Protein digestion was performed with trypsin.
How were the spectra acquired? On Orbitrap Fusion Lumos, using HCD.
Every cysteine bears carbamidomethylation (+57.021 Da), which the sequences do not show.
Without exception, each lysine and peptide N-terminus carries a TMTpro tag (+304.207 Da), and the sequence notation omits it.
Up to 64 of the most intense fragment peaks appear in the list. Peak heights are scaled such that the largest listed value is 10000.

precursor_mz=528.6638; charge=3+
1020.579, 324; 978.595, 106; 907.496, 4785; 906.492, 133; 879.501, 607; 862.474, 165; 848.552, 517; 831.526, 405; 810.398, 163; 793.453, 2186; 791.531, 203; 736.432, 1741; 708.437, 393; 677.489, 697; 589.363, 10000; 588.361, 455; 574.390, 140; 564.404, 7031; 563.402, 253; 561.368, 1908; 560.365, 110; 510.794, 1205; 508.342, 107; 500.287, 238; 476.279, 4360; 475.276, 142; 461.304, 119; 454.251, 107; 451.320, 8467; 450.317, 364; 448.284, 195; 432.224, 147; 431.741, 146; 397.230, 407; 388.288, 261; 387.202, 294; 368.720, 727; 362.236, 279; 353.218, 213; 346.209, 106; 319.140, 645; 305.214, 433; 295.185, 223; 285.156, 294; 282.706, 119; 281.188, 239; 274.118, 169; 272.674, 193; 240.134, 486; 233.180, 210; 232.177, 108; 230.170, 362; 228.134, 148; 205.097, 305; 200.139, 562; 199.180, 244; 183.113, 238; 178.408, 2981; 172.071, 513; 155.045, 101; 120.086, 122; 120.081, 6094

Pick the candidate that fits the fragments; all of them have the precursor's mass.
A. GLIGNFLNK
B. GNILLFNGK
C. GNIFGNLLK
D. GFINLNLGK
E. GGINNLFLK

Best fit: C
A count of matched b and y ions gives 2 for A, 5 for B, 13 for C, 5 for D and 5 for E.

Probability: 0.99
Fragment assignments: 589.363 -> b3 | 451.320 -> y1 | 564.404 -> y2 | 120.081 -> immonium F | 907.496 -> b6 | 476.279 -> b2 | 793.453 -> b5 | 561.368 -> a3 | 736.432 -> b4 | 677.489 -> y3 | 319.140 -> internal-FGN | 879.501 -> a6 | 200.139 -> internal-NI-28 | 848.552 -> y5 | 172.071 -> internal-GN | 305.214 -> whole tag | 831.526 -> y5-17 | 708.437 -> a4 | 1020.579 -> b7 | 205.097 -> internal-FG | 285.156 -> internal-GNL | 362.236 -> b1 | 791.531 -> y4 | 448.284 -> a2 | 228.134 -> internal-NI | 432.224 -> internal-NIFG | 282.706 -> y2^2 | 978.595 -> y6-17